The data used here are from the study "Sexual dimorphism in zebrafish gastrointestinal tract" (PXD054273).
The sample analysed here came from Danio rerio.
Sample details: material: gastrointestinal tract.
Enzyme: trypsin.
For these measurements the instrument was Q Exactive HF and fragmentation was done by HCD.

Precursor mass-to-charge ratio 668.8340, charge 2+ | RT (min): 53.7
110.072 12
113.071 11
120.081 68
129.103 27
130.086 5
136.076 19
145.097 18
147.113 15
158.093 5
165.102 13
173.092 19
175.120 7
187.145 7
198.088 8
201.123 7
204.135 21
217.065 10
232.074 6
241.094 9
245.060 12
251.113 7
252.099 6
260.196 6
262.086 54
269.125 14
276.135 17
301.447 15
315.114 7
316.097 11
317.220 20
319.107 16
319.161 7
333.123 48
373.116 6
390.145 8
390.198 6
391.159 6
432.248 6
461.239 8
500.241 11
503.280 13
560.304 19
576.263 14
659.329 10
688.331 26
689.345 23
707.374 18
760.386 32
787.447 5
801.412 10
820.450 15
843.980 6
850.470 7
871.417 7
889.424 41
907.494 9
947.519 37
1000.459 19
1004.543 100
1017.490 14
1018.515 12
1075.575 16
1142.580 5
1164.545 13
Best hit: M[Oxidation]NAPSLFGAD[Carbamidomethyl]IK
Estimated confidence: 70%
Lower-ranked matches: anything else 30%
Marked peaks: imm F (120.081) | y1-H2O (129.103) | y1-NH3 (130.086) | y1 (147.113) | b2-CH4SO (198.088) | internal-SL (201.123) | b2-NH3 (245.060) | y2 (260.196) | b2 (262.086) | b3-CH4SO (269.125) | internal-FGA (276.135) | b3-H2O (315.114) | b3-NH3 (316.097) | b3 (333.123) | y3 (432.248) | y4 (503.280) | y5 (560.304) | y6 (707.374) | y7 (820.450) | y8 (907.494) | y9 (1004.543) | y10 (1075.575)